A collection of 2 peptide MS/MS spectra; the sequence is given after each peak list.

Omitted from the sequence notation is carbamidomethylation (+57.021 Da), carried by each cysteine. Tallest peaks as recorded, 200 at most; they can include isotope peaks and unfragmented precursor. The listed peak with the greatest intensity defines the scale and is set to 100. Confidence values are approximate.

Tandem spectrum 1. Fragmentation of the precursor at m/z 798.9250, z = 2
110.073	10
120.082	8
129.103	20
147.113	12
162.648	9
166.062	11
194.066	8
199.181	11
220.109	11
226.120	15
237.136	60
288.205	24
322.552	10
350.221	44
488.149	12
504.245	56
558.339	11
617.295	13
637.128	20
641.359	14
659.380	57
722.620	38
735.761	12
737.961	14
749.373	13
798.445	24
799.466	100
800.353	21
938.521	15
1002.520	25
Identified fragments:
147.113: y1
659.380: y7
1002.520: y10
749.373: y14++
237.136: b2
350.221: b3
129.103: y1-H2O
641.359: y7-H2O
110.073: Imm-H
Proposed peptides:
* VHLMNPM(ox)VPGLTGSK (fairly high, 85%)
Modified residues: oxidation on M7
Elemental formula: C69H117N19O20S2

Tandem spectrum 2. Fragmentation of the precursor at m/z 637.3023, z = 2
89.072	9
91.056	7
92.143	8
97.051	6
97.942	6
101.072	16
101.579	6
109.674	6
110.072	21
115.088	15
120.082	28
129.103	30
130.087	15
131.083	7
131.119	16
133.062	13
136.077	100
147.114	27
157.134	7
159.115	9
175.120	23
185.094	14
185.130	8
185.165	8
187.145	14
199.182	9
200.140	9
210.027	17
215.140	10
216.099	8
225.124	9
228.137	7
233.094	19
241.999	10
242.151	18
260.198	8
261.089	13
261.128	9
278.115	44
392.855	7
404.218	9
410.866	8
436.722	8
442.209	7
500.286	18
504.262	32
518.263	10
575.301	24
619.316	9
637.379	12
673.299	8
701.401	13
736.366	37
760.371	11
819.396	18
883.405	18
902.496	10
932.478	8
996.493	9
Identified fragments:
147.114: y1
404.218: y4
518.263: y5
736.366: y7
883.405: y8
442.209: y8++
996.493: y9
278.115: b2
129.103: y1-H2O
130.087: y1-NH3
261.089: b2-NH3
120.082: Imm-F
136.077: Imm-Y
Proposed peptides:
* YNIM(ox)AFNAADK (high, 99%)
Modified residues: oxidation on M4
Elemental formula: C56H84N14O18S

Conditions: Protease used: trypsin. Tandem mass spectra were obtained on Q Exactive.